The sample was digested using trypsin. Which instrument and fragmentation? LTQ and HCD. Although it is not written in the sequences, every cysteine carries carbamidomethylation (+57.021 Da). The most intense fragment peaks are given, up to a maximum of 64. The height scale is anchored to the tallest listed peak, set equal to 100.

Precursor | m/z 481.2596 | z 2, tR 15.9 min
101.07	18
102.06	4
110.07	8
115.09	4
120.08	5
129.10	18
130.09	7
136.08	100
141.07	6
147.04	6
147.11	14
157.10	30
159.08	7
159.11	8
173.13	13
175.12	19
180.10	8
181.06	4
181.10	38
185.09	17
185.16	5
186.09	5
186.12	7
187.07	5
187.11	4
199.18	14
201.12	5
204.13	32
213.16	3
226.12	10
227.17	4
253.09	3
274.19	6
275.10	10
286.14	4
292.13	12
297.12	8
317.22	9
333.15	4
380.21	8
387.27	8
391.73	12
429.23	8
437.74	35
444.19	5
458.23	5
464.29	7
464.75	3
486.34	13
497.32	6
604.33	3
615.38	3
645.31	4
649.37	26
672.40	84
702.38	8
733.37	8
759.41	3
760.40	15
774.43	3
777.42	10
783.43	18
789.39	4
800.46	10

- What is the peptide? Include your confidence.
  SPQGQFLGK
Assignment confidence: 0.99
Other candidates: none close

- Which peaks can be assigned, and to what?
  imm. Q at 101.07, imm. F at 120.08, y1-H2O at 129.10, y1-NH3 at 130.09, y1 at 147.11, a2 at 157.10, b2 at 185.09, y2-H2O at 186.12, y2-NH3 at 187.11, y2 at 204.13, y3 at 317.22, y8-NH3++ at 429.23, y8++ at 437.74, y4 at 464.29, y6 at 649.37, y7-NH3 at 760.40, y7 at 777.42

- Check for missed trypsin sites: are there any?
  No, none.

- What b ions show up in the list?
  b2.